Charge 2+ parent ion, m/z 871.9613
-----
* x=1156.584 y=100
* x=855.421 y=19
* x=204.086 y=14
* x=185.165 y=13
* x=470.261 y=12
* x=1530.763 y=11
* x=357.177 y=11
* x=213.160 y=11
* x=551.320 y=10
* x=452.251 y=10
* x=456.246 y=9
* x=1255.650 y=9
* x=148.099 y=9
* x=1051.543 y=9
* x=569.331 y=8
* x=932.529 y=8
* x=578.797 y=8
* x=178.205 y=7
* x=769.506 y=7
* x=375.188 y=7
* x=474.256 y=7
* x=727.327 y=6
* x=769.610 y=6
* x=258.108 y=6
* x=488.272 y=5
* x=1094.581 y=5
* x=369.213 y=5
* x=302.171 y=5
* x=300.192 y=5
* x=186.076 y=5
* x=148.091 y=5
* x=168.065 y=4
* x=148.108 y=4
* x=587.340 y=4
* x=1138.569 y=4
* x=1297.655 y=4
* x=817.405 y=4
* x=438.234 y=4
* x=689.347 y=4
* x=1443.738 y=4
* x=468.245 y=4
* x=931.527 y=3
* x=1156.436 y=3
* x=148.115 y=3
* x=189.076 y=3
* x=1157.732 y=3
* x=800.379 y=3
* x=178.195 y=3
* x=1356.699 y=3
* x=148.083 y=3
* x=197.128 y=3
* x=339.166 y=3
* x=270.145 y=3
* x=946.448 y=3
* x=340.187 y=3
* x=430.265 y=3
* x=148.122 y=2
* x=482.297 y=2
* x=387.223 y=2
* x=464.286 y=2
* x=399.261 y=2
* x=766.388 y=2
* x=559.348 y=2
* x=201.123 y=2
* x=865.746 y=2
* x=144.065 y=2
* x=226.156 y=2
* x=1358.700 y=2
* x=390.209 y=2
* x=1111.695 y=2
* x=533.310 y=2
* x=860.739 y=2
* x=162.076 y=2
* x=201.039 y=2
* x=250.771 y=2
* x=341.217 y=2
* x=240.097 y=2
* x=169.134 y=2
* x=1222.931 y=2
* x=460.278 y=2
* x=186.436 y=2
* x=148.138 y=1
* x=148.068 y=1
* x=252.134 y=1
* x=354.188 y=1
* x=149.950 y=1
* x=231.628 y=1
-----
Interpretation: VISSTVPLEQGSDKPVS
Est. probability: 99%
Other possibilities: none close
Calculated monoisotopic mass: 1741.9098 Da
Precursor error: -1.0 ppm
Backbone bonds with an ion: 10 of 16
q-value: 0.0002
Protein match: Rubredoxin-like domain-containing protein (LOC112291204, A9U4A9)
Location: 84-100
Species: Physcomitrium patens
Order not fixed by the main ion series: V1-I2, P7-L8, G11-D13, P15-S17
Annotated peaks:
169.134 → internal VP-CO
185.165 → a2
197.128 → internal VP
201.123 → internal IS
213.160 → b2
226.156 → internal KP
240.097 → internal EQ-H2O
258.108 → internal EQ
300.192 → b3
302.171 → y3
340.187 → internal PLE
369.213 → b4-H2O
375.188 → internal SSTV
387.223 → b4
430.265 → y4
460.278 → a5
468.245 → internal PLEQ
470.261 → b5-H2O
488.272 → b5
559.348 → a6
569.331 → b6-H2O
578.797 → y11++
587.340 → b6
689.347 → y7
800.379 → y8-NH3
817.405 → y8
946.448 → y9
1094.581 → b11-NH3
1138.569 → y11-H2O
1156.584 → y11
1255.650 → y12
1356.699 → y13
1443.738 → y14
1530.763 → y15

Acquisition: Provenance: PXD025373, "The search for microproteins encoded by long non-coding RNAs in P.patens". The analysed material came from Physcomitrium patens. Sample conditions: material: gametophore; extract: endogenous peptides. No protease digestion was performed before the peptides were measured. The peptide ions were fragmented by HCD; the mass spectrometer was Q Exactive HF.